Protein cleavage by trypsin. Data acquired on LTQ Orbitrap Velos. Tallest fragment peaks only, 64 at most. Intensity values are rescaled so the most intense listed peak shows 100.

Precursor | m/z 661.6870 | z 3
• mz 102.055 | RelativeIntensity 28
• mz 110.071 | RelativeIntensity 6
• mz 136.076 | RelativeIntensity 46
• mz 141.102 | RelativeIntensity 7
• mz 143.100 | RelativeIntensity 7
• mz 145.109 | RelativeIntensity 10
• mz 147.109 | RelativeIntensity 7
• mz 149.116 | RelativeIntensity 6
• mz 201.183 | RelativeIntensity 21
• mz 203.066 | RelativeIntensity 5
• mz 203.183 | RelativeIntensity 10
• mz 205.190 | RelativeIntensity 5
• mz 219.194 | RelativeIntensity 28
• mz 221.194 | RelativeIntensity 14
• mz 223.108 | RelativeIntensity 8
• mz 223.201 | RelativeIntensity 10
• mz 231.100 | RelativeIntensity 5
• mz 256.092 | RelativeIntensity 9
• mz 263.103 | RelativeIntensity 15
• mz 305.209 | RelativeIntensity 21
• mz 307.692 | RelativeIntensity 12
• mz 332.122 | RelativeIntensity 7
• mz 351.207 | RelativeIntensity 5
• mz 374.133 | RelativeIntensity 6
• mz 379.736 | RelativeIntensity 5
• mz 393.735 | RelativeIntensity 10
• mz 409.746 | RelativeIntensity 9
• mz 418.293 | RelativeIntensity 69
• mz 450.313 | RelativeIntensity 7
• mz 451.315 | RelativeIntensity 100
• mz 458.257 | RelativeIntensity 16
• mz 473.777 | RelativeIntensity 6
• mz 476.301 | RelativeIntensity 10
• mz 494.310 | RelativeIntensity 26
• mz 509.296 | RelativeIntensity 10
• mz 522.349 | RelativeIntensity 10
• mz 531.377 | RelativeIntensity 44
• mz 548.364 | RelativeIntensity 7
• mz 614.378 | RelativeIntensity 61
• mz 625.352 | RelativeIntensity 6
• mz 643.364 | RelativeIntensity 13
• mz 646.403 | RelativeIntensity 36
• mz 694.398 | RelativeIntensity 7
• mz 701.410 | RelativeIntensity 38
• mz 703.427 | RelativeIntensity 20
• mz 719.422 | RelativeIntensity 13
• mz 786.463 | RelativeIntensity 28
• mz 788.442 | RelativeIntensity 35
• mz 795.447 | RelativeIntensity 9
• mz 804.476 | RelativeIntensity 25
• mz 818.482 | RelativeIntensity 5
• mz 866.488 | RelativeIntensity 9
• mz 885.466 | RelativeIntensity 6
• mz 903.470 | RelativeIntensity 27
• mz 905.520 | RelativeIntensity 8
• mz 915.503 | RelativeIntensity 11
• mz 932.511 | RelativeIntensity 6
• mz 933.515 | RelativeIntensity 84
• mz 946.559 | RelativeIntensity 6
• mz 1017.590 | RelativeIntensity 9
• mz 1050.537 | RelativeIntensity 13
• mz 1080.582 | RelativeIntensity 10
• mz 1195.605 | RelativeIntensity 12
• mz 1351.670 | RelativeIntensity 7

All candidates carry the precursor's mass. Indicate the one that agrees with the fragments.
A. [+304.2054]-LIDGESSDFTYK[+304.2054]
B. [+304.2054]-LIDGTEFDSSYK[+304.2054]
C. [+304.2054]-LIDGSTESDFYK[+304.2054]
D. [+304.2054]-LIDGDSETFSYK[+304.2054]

Pick B, [+304.2054]-LIDGTEFDSSYK[+304.2054]. Ion matches (b and y): 7 for A, 16 for B, 7 for C and 9 for D.

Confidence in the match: confident
Peak assignments:
- 451.32: y1
- 614.38: y2
- 307.69: y2++
- 701.41: y3
- 351.21: y3++
- 788.44: y4
- 903.47: y5
- 1050.54: y6
- 418.29: b1
- 531.38: b2
- 646.40: b3
- 703.43: b4
- 804.48: b5
- 933.52: b6
- 1080.58: b7
- 1195.61: b8
- 885.47: y5-H2O
- 786.46: b5-H2O
- 915.50: b6-H2O
- 1351.67: b10-H2O
- 905.52: a6
- 203.07: int DS
- 263.10: int FD
- 102.06: immonium E
- 136.08: immonium Y
- 305.21: tag ion